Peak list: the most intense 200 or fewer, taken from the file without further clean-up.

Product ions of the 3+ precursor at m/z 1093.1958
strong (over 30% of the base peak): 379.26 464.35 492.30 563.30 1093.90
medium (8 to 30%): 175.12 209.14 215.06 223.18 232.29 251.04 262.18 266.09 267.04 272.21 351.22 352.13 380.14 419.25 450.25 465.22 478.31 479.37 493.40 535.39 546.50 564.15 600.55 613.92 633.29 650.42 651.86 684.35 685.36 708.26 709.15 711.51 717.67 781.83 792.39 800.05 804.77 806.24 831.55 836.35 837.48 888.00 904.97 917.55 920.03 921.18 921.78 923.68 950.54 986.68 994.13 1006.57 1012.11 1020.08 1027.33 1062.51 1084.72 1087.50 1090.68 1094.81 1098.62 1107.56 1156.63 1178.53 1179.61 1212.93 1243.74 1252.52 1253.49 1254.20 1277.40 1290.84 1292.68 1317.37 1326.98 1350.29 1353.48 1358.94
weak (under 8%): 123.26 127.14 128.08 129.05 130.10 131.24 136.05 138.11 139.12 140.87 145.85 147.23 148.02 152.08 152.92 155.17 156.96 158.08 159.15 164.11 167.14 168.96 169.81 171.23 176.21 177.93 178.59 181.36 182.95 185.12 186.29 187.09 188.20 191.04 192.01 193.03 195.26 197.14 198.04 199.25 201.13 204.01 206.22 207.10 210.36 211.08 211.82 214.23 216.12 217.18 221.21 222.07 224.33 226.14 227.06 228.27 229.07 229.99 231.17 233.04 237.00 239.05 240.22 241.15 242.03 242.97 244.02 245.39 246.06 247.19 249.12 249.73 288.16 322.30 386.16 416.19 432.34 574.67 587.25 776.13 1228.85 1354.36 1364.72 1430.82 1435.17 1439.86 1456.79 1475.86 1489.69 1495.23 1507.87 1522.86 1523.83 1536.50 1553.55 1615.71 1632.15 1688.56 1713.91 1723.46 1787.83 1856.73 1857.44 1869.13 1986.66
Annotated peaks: 175.12 = y1+ +R, 232.29 = y2+ +G, 836.35 = y8+, 1107.56 = y11+ +GTL, 1178.53 = y12+ +A, 171.23 = b2+ +LG, 242.03 = b3+ +A, 379.26 = b4+ +H, 492.30 = b5+ +L, 563.30 = b6+ +A, 650.42 = b7+ +S, 711.51 = b14++, 920.03 = b18++, 158.08 = y1-NH3+, 351.22 = a4+, 464.35 = a5+, 535.39 = a6+, 1292.68 = y13+ or b13+, 1087.50 = prec-H2O+++, 380.14 = b4+ isotope, 564.15 = b6+ isotope
Putative peptide: LGAHLASGTTVM(ox)HEGFVNFNAGTLGTSMVEGR
Confidence: 90%
Runners-up: none
Modifications: oxidation on M12; Elemental formula: C140H221N41O46S2; Calculated monoisotopic mass: 3276.5656 Da; Precursor mass error: -0.0 ppm; Bond coverage: 13 of 31; Protein match: 2,3,4,5-tetrahydropyridine-2,6-dicarboxylate N-succinyltransferase (dapD, A0R2G5); Location: 167-198; Protein's organism: Mycolicibacterium smegmatis; Residues whose order the peaks leave open: L1-G2, G8-E14, G15-N18, F19-N20, G22-L24, G25-E30

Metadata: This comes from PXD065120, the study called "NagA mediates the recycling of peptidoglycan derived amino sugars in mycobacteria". The sample was obtained from Mycolicibacterium smegmatis. Recorded for this sample: material: whole cells; medium: Middlebrook 7H9; time: mid-exponential phase (OD600 0.8); genotype: wild type. For digestion, trypsin was used. Tandem mass spectra were obtained on Orbitrap Fusion. Fragment m/z values are accurate only to about 0.5.